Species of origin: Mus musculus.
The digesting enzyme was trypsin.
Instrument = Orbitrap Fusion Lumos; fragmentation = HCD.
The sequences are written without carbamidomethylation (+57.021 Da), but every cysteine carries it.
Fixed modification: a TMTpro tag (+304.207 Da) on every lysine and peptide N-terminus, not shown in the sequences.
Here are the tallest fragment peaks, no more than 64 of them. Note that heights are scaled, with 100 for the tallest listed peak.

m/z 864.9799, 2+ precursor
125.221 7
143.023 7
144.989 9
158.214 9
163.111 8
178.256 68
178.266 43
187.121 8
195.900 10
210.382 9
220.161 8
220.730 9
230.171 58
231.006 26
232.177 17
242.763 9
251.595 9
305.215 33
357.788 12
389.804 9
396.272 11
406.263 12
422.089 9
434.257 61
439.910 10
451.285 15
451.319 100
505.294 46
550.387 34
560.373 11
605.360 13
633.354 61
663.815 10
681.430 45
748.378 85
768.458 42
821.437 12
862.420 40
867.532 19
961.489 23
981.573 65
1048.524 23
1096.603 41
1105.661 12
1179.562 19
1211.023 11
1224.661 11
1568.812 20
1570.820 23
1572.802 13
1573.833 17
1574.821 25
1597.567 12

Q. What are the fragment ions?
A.
m/z 451.319: y1 +K
m/z 550.387: y2 +V
m/z 681.430: y3 +M
m/z 768.458: y4 +S
m/z 867.532: y5 +V
m/z 981.573: y6 +N
m/z 1096.603: y7 +N[+0.9840]
m/z 1224.661: y8 +Q
m/z 434.257: b1 +E
m/z 505.294: b2 +A
m/z 633.354: b3 +Q
m/z 748.378: b4 +N[+0.9840]
m/z 862.420: b5 +N
m/z 961.489: b6 +V
m/z 1048.524: b7 +S
m/z 1179.562: b8 +M
m/z 406.263: a1
m/z 605.360: a3
m/z 305.215: tag ion

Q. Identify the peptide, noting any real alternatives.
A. EAQN[+0.9840]NVSMVK (0.99)

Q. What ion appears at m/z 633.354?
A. Ion: b3. m/z: 633.354. Corresponds to the first 3 residues (EAQ), charge 1+.

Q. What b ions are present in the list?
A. b1, b2, b3, b4, b5, b6, b7 and b8.

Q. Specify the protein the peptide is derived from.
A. Nebulette (Nebl, B7ZCI2), residues 775 to 784.

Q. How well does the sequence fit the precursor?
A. From the calculated m/z, 864.9759, an error of +4.6 ppm follows.